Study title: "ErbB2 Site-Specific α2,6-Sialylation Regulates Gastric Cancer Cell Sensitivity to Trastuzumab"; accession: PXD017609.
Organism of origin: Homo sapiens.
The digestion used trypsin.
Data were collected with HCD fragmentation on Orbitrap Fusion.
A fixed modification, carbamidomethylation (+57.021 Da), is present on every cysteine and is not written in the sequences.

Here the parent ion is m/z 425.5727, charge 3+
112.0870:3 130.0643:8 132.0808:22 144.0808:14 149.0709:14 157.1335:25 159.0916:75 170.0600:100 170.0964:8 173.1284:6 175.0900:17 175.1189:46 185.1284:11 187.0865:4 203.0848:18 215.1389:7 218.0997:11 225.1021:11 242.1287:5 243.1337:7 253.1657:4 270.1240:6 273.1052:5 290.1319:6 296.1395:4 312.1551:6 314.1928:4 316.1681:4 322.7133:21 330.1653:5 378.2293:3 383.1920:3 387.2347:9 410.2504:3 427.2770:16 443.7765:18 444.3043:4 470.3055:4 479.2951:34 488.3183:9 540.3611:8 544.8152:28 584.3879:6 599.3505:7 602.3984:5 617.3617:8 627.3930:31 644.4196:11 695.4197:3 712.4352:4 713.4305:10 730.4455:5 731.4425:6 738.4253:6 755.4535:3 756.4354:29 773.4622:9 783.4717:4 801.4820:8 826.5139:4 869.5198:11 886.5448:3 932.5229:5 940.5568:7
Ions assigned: 175.12 is y1 +R, 444.30 is y3 +LR, 644.42 is y5 +SI, 322.71 is y5²⁺, 773.46 is y6 +E, 387.23 is y6²⁺, 886.54 is y7 +L, 443.78 is y7²⁺, 479.30 is y8²⁺ +A, 544.82 is y9²⁺ +M, 314.19 is y2-NH3, 427.28 is y3-NH3, 540.36 is y4-NH3, 627.39 is y5-NH3, 755.45 is y6-H2O, 756.44 is y6-NH3, 378.23 is y6-H2O²⁺, 869.52 is y7-NH3, 940.56 is y8-NH3, 290.13 is a2, 157.13 is internal AL-CO, 175.09 is internal MA-CO, 185.13 is internal AL, 203.08 is internal MA, 215.14 is internal LE-CO, 243.13 is internal LE, 312.16 is internal LES-H2O, 316.17 is internal MAL, 330.17 is internal LES, 470.31 is internal SILR, 112.09 is immonium R-NH3, 159.09 is immonium W
Candidates:
1) WMALESILRR - 99%
Formula: C57H95N17O14S
Precursor error: -0.2 ppm
Matched intensity: 60%
Bond coverage: 7 of 9
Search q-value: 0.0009
From protein: Receptor tyrosine-protein kinase erbB-2 (ERBB2, P04626)
Position in protein: 888-897
Species: Homo sapiens
Order not shown by the fragments: S6-I7, L8-R9